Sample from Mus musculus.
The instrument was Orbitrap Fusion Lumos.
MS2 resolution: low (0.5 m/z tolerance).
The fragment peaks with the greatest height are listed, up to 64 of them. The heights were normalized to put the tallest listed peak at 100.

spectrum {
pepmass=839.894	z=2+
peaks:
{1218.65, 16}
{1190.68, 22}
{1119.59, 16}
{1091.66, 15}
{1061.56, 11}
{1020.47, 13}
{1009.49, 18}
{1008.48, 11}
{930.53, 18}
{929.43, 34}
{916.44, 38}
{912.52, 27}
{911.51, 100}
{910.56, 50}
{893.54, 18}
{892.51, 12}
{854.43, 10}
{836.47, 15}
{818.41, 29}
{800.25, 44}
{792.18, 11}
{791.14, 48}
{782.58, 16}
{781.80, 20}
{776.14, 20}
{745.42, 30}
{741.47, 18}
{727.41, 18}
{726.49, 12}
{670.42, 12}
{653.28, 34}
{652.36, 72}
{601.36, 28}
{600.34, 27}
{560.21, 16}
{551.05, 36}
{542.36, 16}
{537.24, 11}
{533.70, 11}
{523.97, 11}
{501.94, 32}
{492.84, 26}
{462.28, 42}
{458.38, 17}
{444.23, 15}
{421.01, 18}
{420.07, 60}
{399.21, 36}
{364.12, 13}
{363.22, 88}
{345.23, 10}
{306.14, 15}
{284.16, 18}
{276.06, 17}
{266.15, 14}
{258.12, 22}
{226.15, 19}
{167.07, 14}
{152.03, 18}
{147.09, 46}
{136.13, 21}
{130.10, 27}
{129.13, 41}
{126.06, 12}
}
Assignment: AGGGRPSSPS(ph)PSVVSEK (low); AGGGRPSSPSPS(ph)VVSEK (very low); AGGGRPSS(ph)PSPSVVSEK (very low); AGGGRPS(ph)SPSPSVVSEK (very low)
Species: Mus musculus
Ion assignments for the leading candidate:
y9-H3PO4: 911.51
y3: 363.22
b8-H2O: 652.36
precursor-H3PO4²⁺: 791.14
y1: 147.09
y4: 462.28
b2: 129.13
b10-H2O: 916.44
b5: 399.21
b8-H2O 13C: 653.28
y7: 745.42
y15²⁺: 776.14
y9: 1009.49
y7-H2O: 727.41
y2: 276.06
b13-H3PO4: 1119.59
b14-H3PO4: 1218.65
b10-H3PO4: 836.47
y4-H2O: 444.23
b12-H3PO4: 1020.47
y3 13C: 364.12
b8: 670.42
y3-H2O: 345.23